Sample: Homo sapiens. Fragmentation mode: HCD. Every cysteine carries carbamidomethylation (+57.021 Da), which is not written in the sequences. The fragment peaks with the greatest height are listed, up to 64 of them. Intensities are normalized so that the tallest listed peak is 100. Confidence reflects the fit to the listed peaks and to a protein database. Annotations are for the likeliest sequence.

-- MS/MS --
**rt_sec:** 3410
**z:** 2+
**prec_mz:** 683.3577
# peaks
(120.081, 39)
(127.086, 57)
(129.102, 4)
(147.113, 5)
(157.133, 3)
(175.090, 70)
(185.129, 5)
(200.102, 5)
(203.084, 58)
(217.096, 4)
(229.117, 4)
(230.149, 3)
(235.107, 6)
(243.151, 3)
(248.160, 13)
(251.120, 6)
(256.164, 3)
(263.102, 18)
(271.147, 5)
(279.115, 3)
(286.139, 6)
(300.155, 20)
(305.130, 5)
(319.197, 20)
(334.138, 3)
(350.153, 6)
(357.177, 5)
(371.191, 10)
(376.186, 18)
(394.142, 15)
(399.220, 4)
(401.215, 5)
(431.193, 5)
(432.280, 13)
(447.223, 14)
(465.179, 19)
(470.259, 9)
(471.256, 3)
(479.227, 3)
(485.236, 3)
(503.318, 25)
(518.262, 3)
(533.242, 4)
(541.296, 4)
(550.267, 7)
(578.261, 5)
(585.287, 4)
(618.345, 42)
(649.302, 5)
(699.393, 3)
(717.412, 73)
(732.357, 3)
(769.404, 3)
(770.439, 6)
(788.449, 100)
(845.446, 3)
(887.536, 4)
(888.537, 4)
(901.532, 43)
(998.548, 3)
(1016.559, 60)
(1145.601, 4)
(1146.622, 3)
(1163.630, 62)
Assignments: 120.081 -> imm(F); 129.102 -> y1-H2O; 147.113 -> y1; 157.133 -> LA-CO internal; 175.090 -> a2; 185.129 -> LA internal; 203.084 -> b2; 229.117 -> DL internal; 230.149 -> y2-H2O; 235.107 -> FD-CO internal; 248.160 -> y2; 251.120 -> MF-CO internal; 256.164 -> ALA internal; 263.102 -> FD internal; 279.115 -> MF internal; 286.139 -> AVD internal; 300.155 -> DLA internal; 319.197 -> y3; 350.153 -> b3; 357.177 -> AVDA internal; 371.191 -> DALA internal; 376.186 -> FDL internal; 394.142 -> MFD internal; 399.220 -> DLAV internal; 432.280 -> y4; 447.223 -> FDLA internal; 465.179 -> b4; 503.318 -> y5; 550.267 -> a5; 578.261 -> b5; 618.345 -> y6; 649.302 -> b6; 717.412 -> y7; 770.439 -> y8-H2O; 788.449 -> y8; 901.532 -> y9; 998.548 -> y10-H2O; 1016.559 -> y10; 1163.630 -> y11
Best match: AMFDLAVDALATK
Posterior probability: 99%
Could also be: none
Mods: none
Elemental formula: C61H100N14O19S
Calculated mass: 1364.7010 Da
Error: -0.1 ppm
Species: Homo sapiens
Neutral mass: 1364.701 Da
Order not fixed by the main ion series: A1-M2